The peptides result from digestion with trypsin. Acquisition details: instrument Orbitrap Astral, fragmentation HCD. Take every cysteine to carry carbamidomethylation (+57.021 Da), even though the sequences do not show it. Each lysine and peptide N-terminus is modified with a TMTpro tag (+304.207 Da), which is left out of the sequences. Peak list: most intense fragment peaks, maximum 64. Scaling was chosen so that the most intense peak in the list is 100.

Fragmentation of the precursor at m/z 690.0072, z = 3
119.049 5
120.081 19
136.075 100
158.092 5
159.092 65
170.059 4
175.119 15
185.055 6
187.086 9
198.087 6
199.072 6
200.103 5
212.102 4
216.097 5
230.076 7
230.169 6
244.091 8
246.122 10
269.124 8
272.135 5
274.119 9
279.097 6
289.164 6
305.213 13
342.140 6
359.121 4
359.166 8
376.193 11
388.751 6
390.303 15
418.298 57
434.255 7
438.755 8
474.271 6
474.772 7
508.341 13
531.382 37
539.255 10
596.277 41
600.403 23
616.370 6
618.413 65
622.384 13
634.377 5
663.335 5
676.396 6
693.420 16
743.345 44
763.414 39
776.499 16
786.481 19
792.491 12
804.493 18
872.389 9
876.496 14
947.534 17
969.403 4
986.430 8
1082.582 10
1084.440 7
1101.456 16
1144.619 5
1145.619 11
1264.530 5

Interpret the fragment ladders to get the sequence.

The precursor appears at m/z 690.0072 with charge 3+; its neutral mass is 2067.000 Da.

Take water plus a proton (19.018) as the start and read the y series from the C-terminus:
y1 175.119: +156.101 = R
y2 289.164: +114.045 = N
y3 376.193: +87.029 = S
y4 539.255: +163.062 = Y
y5 596.277: +57.022 = G
y6 743.345: +147.068 = F
y7 872.389: +129.044 = E
y8 986.430: +114.041 = N
y9 1101.456: +115.026 = D
y10 1264.530: +163.074 = Y
From the last y ion to the whole peptide (MH+): 803.48 = a stretch that the mass alone does not identify

Reading the b ions from the N-terminus, with a proton (1.007) as the start:
b1 418.298: +417.291 = L/I with the terminal +304.21
b2 531.382: +113.084 = L/I
b3 618.413: +87.031 = S
b4 804.493: +186.080 = W
b6 1082.582: +278.089 = maybe D + Y, or F + M, or M + M(+15.99); order not shown

Answer: the peptide is LISWYDNEFGYSNR, with calculated mass 2067.002 Da. The masses do not tell L from I, so that choice is not read from the ladders.

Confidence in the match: confident, 99%
Marked peaks: 120.08 is Imm-F; 136.08 is Imm-Y; 158.09 is y1-17; 159.09 is Imm-W; 175.12 is y1; 216.10 is int(NE-28); 230.08 is int(DN); 244.09 is int(NE); 246.12 is int(SW-28); 272.14 is y2-17; 274.12 is int(SW); 279.10 is int(YD); 289.16 is y2; 305.21 is whole tag; 359.12 is int(DNE); 359.17 is y3-17; 376.19 is y3; 390.30 is a1; 418.30 is b1; 531.38 is b2; 539.26 is y4; 596.28 is y5; 600.40 is b3-18; 618.41 is b3; 743.35 is y6; 776.50 is a4; 786.48 is b4-18; 804.49 is b4; 872.39 is y7; 969.40 is y8-17; 986.43 is y8; 1082.58 is b6; 1084.44 is y9-17; 1101.46 is y9; 1264.53 is y10
Looks chimeric with: ELSEIAQSIVANGK, 3+, precursor 689.74. Ions: 508.34 is y2; 622.38 is y3; 634.38 is b3; 693.42 is y4; 763.41 is b4; 792.49 is y5; 876.50 is b5; 947.53 is b6